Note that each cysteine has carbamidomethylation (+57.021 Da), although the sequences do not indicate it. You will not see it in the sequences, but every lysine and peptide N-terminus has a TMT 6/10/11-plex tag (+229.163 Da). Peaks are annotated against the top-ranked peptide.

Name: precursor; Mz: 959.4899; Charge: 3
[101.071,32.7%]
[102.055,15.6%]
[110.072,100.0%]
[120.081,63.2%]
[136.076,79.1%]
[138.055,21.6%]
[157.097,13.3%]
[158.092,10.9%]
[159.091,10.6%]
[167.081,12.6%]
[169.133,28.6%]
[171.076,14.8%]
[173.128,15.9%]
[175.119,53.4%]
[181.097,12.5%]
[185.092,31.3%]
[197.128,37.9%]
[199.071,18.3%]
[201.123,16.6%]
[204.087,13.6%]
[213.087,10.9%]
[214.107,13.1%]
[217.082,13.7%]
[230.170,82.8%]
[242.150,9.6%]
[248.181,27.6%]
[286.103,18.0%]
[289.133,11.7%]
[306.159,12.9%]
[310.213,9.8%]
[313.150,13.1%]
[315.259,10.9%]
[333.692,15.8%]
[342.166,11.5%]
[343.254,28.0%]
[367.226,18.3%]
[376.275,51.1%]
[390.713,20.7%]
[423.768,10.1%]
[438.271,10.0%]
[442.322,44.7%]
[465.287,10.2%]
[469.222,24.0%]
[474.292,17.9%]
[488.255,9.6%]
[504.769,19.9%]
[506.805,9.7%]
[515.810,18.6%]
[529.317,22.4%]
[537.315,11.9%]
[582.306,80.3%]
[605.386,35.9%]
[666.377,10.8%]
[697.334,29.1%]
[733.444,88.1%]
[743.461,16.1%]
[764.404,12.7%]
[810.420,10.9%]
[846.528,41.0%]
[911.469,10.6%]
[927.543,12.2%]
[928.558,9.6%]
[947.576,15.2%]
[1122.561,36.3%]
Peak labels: 175.119 [y1] | 306.159 [y2] | 469.222 [y3] | 582.306 [y4] | 697.334 [y5] | 810.420 [y6] | 1122.561 [y9] | 343.254 [b1] | 442.322 [b2] | 605.386 [b3] | 733.444 [b4] | 846.528 [b5] | 947.576 [b6] | 158.092 [y1-NH3] | 289.133 [y2-NH3] | 315.259 [a1] | 313.150 [internal PSQ] | 101.071 [Q immonium] | 102.055 [E immonium] | 136.076 [Y immonium] | 230.170 [intact tag]
Proposed sequence: LVYQITTSSESLSDPSQLN[Deamidated]LYMR with an M+1 precursor
Match confidence: good
PTMs: deamidation on N19 | Elemental formula: C123[13C]4H204N29[15N]O43S | Share of listed intensity explained: 47% | Source protein: MAM domain-containing protein 2 (MAMDC2, Q7Z304) | Position in protein: 83-105 | Neutral mass: 2875.448 Da (M+1 peak) | Order not fixed by the main ion series: T7-D14, P15-Q17

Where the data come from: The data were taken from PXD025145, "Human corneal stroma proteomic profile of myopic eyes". The sample material stems from Homo sapiens. Conditions of this sample: run type: fraction series; material: corneal stroma tissue (surgical lenticule); clinical group: myopia; tmt channels: low myopia (3 pools) and high myopia (3 pools); fraction: fraction 8. Peptides were generated by digestion with trypsin. The peptide ions were fragmented by HCD; the mass spectrometer was Q Exactive.